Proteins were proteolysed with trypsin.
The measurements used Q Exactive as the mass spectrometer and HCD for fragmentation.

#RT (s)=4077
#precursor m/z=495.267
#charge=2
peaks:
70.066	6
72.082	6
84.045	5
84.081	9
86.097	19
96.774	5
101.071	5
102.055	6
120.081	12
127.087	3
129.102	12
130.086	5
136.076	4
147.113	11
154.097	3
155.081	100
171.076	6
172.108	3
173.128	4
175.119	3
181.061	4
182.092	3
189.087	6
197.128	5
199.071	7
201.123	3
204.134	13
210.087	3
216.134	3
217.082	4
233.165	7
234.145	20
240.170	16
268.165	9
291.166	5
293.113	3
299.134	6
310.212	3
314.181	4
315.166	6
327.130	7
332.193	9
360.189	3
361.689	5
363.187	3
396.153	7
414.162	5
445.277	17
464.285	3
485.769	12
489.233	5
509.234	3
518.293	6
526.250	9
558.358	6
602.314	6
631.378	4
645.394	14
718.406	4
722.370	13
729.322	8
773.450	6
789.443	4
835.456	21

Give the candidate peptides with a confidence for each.
ESGASIIQGK - confident, 99%

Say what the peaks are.
84.05  E-H2O immonium
84.08  K-NH3 immonium
86.10  L/I immonium
101.07  Q immonium
102.06  a1
129.10  y1-H2O
130.09  y1-NH3
147.11  y1
189.09  a2
199.07  b2-H2O
204.13  y2
217.08  b2
314.18  y3-H2O
315.17  y3-NH3
327.13  b4-H2O
332.19  y3
414.16  b5-H2O
445.28  y4
558.36  y5
645.39  y6
773.45  y8

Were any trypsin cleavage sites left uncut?
Count: 0.

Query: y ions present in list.
y1, y2, y3, y4, y5, y6 and y8.

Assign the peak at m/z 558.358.
Assignment for m/z 558.358: y5, i.e. the last 5 residues (IIQGK), charge 1+.

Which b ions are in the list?
b2.